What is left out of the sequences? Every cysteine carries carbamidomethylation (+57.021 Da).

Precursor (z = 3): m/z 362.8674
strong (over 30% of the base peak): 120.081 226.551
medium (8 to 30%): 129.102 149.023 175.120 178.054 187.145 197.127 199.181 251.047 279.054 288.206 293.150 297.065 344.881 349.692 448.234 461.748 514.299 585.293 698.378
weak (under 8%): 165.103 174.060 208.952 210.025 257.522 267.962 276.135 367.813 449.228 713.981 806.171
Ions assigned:
- y1, 175.12
- y2, 288.21
- y3, 448.23
- y4, 585.29
- y4^2, 293.15
- y5, 698.38
- y5^2, 349.69
- b2, 276.14
- y7-NH3^2, 461.75
- immonium F, 120.08
First choice: FQILHCLR - secure
Mods: only the fixed ones
Chemical formula: C49H79N15O11S
Monoisotopic mass: 1085.5804 Da
Mass error: -0.0 ppm
Explained intensity: 40%
Protein match: Clavaminate synthase-like protein (FOMPIDRAFT_1023045, S8FL01)
Residues: 236-243

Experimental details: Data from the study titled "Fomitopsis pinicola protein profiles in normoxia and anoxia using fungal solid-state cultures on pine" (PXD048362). In terms of species, the sample is from Fomitopsis pinicola. Proteins were subjected to digestion with trypsin. Source instrument: Orbitrap Exploris 480.